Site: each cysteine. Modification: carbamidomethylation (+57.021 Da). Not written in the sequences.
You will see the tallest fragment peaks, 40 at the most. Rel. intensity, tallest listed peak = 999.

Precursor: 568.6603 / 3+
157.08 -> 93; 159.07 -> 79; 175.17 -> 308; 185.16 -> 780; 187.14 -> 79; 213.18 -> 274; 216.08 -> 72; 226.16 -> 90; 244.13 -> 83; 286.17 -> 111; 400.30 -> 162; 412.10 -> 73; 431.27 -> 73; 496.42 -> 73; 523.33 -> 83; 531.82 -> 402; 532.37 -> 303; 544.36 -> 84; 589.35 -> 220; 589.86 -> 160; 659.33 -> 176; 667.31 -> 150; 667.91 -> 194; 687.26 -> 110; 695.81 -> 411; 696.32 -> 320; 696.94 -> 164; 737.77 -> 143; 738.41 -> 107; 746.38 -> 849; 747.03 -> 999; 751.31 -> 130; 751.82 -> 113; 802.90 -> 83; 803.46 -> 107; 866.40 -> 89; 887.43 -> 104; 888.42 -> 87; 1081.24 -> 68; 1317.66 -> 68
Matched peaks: y1 175.17 | y3 400.30 | y8^2+ 496.42 | y9^2+ 531.82 | y10^2+ 589.35 | y12^2+ 667.31 | y13^2+ 695.81 | y14^2+ 746.38 | y15^2+ 802.90 | b2 213.18 | y1-H2O 157.08 | a2 185.16 | a3 or y2-NH3 286.17 | y13-H2O^2+ or y13-NH3^2+ 687.26
First choice: VLTGGVDANALHRPKR
Chance of being right: 99%
Modified residues: none
Error: -0.0 ppm
Bond coverage: 9 of 15
Organism: Escherichia coli
Order taken from the database: G5-V6, N9-R13, P14-K15

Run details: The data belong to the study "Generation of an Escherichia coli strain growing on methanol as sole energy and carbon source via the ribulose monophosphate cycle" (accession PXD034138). In terms of species, the sample is from Escherichia coli. The sample: material: cells. Proteolytic enzyme: trypsin. Spectra from Orbitrap Fusion Lumos. MS2 resolution: low (0.5 m/z tolerance).